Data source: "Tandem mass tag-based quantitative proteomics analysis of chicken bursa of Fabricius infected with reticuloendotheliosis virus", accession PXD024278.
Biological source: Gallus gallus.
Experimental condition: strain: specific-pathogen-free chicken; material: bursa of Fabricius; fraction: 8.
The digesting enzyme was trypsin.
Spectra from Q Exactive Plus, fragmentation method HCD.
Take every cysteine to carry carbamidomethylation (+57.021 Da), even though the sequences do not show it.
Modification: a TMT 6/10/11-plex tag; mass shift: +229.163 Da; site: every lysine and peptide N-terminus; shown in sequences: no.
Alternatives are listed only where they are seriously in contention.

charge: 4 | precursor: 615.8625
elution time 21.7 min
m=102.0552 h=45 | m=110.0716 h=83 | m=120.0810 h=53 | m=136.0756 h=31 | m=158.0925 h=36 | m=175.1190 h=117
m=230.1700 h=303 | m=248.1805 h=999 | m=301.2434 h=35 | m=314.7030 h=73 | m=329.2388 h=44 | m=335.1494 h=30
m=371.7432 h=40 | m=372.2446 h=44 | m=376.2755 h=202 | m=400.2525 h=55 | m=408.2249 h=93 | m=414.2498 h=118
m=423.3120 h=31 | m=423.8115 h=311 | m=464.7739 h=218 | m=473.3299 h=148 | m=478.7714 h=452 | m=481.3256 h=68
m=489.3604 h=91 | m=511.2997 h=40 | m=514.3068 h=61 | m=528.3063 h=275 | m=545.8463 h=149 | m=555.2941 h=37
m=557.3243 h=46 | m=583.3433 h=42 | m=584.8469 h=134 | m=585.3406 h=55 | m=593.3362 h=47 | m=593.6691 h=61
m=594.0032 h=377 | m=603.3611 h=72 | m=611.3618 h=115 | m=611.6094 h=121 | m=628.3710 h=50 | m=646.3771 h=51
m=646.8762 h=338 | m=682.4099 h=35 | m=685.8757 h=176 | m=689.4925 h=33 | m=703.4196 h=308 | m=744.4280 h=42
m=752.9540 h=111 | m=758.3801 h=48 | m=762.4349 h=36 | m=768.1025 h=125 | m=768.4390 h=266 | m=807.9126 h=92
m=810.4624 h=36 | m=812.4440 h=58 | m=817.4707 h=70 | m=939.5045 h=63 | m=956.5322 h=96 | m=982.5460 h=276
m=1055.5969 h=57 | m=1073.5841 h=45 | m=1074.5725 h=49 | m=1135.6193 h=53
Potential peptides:
1) RLEAQEVLSDEDKLK: 0.99
Modified residues: only the fixed ones
Chemical formula: C99[13C]12H189N24[15N]3O34
Calculated mass: 2459.4204 Da
Precursor mass error: +0.2 ppm
Intensity explained: 50%
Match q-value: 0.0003
Observed mass: 2459.421 Da
Peak labels: y1 +K at 376.2755; y2 +L at 489.3604; y3++ +K at 423.8115; y4++ +D at 481.3256; y5++ +E at 545.8463; y6++ +D at 603.3611; y7++ +S at 646.8762; y8++ +L at 703.4196; y9++ +V at 752.9540; y10++ +E at 817.4707; b3++ +RLE at 314.7030; b5++ +AQ at 414.2498; b6 +E at 956.5322; b6++ at 478.7714; b7 +V at 1055.5969; b7++ at 528.3063; b8++ +L at 584.8469; b10++ +SD at 685.8757; b12++ +ED at 807.9126; b4-NH3 at 682.4099; b5-NH3 at 810.4624; b6-NH3 at 939.5045; p-H2O++++ at 611.3618; p-NH3++++ at 611.6094; E immonium at 102.0552; whole tag at 230.1700